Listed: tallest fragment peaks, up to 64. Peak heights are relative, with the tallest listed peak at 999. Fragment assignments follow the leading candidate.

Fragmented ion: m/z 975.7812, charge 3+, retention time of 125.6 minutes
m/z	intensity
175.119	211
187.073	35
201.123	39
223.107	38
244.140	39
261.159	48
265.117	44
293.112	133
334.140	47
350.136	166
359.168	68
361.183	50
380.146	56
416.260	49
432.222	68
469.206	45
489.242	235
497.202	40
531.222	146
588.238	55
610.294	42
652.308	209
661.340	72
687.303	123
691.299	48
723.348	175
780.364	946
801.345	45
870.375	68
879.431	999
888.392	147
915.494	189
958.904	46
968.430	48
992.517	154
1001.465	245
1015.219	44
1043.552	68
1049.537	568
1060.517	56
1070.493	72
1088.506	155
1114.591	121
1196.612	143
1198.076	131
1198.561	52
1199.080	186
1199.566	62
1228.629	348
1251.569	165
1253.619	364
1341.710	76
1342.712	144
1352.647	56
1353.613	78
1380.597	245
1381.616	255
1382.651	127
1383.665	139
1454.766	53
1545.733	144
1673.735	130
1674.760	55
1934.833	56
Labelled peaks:
- 175.119: y1
- 187.073: EG internal
- 201.123: SI internal
- 244.140: b2
- 265.117: YE-CO internal
- 293.112: YE internal
- 334.140: EGF internal
- 350.136: YEG internal
- 359.168: b3
- 361.183: y3
- 380.146: SYE internal
- 432.222: y4
- 489.242: y5
- 497.202: YEGF internal
- 531.222: b5
- 588.238: b6
- 652.308: y6
- 687.303: b7
- 723.348: y7
- 780.364: y8
- 801.345: b9
- 870.375: b10-H2O
- 879.431: y9
- 888.392: b10
- 958.904: b19-NH3 2+
- 992.517: y10
- 1001.465: b11
- 1049.537: y11
- 1070.493: b12-H2O
- 1088.506: b12
- 1196.612: y12
- 1198.076: y24 2+
- 1251.569: b13
- 1253.619: y13
- 1380.597: b14
- 1382.651: y14
- 1383.665: y14 isotope
- 1545.733: y15
- 1674.760: y16
Best match: RSN[Deamidated]GDGVGGSISYEYEGFGIVGAYGAADR - high, 98%
Chemical formula: C126H185N35O46
Calculated monoisotopic mass: 2924.3213 Da
Precursor mass error: +0.2 ppm
Intensity explained: 75%
Backbone bonds with an ion: 24 of 28
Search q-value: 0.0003
Species: Escherichia coli
Residues the ladder does not order: R1-S2, G4-D5, A27-D28

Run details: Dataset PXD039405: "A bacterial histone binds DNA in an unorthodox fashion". Experimental condition: organism: Bdellovibrio bacteriovorus; material: cells; extract: whole cell extract; method: Q Exactive, HCD, 120 min gradient. The digestion used trypsin. Which fragmentation method? HCD.